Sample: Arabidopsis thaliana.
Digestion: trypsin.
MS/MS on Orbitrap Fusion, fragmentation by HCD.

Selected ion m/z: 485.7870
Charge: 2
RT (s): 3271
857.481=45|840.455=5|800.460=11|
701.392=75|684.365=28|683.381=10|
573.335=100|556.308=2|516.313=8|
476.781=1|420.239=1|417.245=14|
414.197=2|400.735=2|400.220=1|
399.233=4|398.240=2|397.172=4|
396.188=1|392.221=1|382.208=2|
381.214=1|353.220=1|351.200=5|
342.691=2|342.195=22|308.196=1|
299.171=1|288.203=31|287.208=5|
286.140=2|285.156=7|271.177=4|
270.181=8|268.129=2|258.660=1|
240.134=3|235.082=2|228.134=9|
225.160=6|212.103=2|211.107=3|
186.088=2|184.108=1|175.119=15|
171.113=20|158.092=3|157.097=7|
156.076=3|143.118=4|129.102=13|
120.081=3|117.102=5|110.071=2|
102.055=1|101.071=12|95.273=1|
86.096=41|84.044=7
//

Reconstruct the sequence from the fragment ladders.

With m/z 485.7870 and charge 2+, the precursor has a neutral mass of 969.559 Da.

Starting from water plus a proton (19.018), the y series reads from the C-terminus:
y1 175.119: +156.101 = R
y2 288.203: +113.084 = L/I
y3 417.245: +129.042 = E
y4 516.313: +99.068 = V
y5 573.335: +57.022 = G
y6 701.392: +128.057 = Q
y7 800.460: +99.068 = V
y8 857.481: +57.021 = G
MH+ - last y ion: 113.09 = L/I

Reading the b ions from the N-terminus, with a proton (1.007) as the start:
b2 171.113: +170.106 = perhaps A + V, or G + L/I (order unknown)
b3 270.181: +99.068 = V
b4 398.240: +128.059 = Q

The peptide that matches is LGVQGVEIR, with a calculated mass of 969.561 Da. Caveat: nothing in these steps tells L from I.

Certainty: confident
Peak labels:
- 84.044: imm(E-H2O)
- 86.096: imm(L/I)
- 101.071: imm(Q)
- 102.055: imm(E)
- 129.102: int. GV-CO
- 143.118: a2
- 157.097: int. GV
- 158.092: y1-NH3
- 171.113: b2
- 175.119: y1
- 186.088: int. QG
- 228.134: int. VQ
- 258.660: y4 2+
- 268.129: int. GVE-H2O
- 270.181: b3
- 271.177: y2-NH3
- 285.156: int. GVQ
- 286.140: int. GVE
- 288.203: y2
- 342.195: y6-H2O 2+
- 351.200: y6 2+
- 381.214: b4-NH3
- 392.221: y7-NH3 2+
- 398.240: b4
- 399.233: y3-H2O
- 400.220: y3-NH3
- 400.735: y7 2+
- 414.197: int. QGVE
- 417.245: y3
- 420.239: y8-H2O 2+
- 476.781: precursor-H2O 2+
- 516.313: y4
- 556.308: y5-NH3
- 573.335: y5
- 684.365: y6-NH3
- 701.392: y6
- 800.460: y7
- 840.455: y8-NH3
- 857.481: y8